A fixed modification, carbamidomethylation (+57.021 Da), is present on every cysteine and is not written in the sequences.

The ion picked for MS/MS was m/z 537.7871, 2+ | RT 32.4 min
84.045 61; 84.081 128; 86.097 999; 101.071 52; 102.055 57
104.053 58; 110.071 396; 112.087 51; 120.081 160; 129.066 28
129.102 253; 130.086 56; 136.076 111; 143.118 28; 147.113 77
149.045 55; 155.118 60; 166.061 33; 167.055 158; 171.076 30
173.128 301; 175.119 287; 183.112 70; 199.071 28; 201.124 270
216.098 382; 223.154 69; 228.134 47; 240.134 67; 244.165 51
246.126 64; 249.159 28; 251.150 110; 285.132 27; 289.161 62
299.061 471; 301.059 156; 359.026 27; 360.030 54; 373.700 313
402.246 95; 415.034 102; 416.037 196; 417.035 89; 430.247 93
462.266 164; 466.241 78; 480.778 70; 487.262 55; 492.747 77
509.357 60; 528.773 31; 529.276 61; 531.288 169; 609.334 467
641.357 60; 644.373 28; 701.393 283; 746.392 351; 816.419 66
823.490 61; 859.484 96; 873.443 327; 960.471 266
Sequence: TNIHFSLSR
Confidence in the match: 99%
Elemental formula: C47H75N15O14 | Precursor error: -2.0 ppm | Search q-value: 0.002 | Observed mass: 1073.560 Da
Fragment annotation:
86.10 → L/I immonium
110.07 → H immonium
112.09 → R-17 immonium
120.08 → F immonium
173.13 → int. SL-28
175.12 → y1
183.11 → int. SL-18
199.07 → b2-17
201.12 → int. SL
216.10 → b2
223.15 → int. IH-28
228.13 → int. NI
251.15 → int. IH
285.13 → int. HF
373.70 → y6^2
430.25 → y7^2
462.27 → y4
466.24 → b4
487.26 → y8^2
529.28 → p-17^2
609.33 → y5
746.39 → y6
859.48 → y7

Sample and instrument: The proteins underwent trypsin digestion. The measurements were made on Q Exactive HF.